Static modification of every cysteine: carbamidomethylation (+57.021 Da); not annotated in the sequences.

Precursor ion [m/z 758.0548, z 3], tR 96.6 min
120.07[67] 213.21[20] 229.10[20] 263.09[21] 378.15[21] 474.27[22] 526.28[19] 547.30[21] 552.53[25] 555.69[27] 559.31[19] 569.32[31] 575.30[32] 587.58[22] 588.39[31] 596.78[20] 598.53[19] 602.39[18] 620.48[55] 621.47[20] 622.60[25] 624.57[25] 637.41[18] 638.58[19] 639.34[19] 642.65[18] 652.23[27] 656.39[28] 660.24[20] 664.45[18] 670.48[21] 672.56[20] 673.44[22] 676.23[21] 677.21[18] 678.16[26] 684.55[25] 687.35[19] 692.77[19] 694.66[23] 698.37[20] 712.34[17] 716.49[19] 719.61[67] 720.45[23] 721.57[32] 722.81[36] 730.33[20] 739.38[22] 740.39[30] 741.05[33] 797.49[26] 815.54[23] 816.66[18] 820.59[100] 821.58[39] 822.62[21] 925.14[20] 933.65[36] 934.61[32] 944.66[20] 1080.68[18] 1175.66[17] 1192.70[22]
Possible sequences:
1) ETEKVEVM[Oxidation]DDFLTVFNIVK (confidence 0.99)
Monoisotopic mass: 2271.1345 Da | Mass error: +3.6 ppm | Bond coverage: 9 of 18 | Source protein: protein disulfide-isomerase (TGME49_238040, S8GGD3) | Organism: Toxoplasma gondii
Ion assignments: F immonium = 120.07; b_2-H2O = 213.21; b_5-H2O = 569.32; b_10²⁺ = 596.78; y_10²⁺ = 598.53; y_5-H2O = 602.39; y_5 = 620.48; y_5 iso1 = 621.47; y_16³⁺ = 638.58; b_11²⁺ = 670.48; b_6-H2O = 698.37; b_6 = 716.49; y_6 = 719.61; y_6 iso1 = 720.45; b_7-H2O = 797.49; b_7 = 815.54; y_7 = 820.59; y_7 iso1 = 821.58; y_8 = 933.65; y_9 = 1080.68; b_10 = 1192.70

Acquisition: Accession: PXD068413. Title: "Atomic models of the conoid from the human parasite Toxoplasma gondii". Organism(s): Toxoplasma gondii. enzyme=trypsin. Acquisition instrument: Orbitrap Eclipse. Fragment masses are of low resolution, good to about 0.5 m/z.